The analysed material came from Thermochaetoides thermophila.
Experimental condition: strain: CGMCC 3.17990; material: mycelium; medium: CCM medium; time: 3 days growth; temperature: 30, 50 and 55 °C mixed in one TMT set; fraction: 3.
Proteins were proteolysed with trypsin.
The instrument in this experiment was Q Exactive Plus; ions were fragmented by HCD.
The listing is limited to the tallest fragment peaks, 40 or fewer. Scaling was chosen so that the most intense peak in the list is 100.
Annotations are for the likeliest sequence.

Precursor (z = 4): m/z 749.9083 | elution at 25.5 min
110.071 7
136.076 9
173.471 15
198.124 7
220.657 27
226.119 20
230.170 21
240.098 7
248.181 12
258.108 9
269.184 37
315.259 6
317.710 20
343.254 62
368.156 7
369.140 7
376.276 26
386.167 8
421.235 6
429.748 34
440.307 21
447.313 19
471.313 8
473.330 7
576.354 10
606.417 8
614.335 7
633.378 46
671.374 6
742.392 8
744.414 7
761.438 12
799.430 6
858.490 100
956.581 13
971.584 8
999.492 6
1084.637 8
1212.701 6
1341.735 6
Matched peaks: int(PQ-CO) 198.124 | int(PQ) 226.119 | tag ion 230.170 | int(QE-H2O) 240.098 | int(QE) 258.108 | a1 315.259 | b1 343.254 | int(QQE-H2O) 368.156 | y1 376.276 | int(QQE) 386.167 | y6-NH3²⁺ 421.235 | y6²⁺ 429.748 | b2 440.307 | y2 447.313 | y3 576.354 | y4 633.378 | y5-NH3 744.414 | y5 761.438 | y6 858.490 | b7 956.581 | b8 1084.637 | b9 1212.701 | b10 1341.735
Interpretation: [TMT6plex]-LPPPPPQQQEQQEEVALPQGEAK[TMT6plex] [99%]
Molecular formula: C127[13C]8H216N32[15N]2O42; Mass error: +0.7 ppm; Backbone bonds with an ion: 12 of 22; From protein: Mob1 family protein (CTHT_0033030, G0S5I0); Location: 504-526; Organism: Chaetomium thermophilum; Order taken from the database: P3-Q7, Q11-L17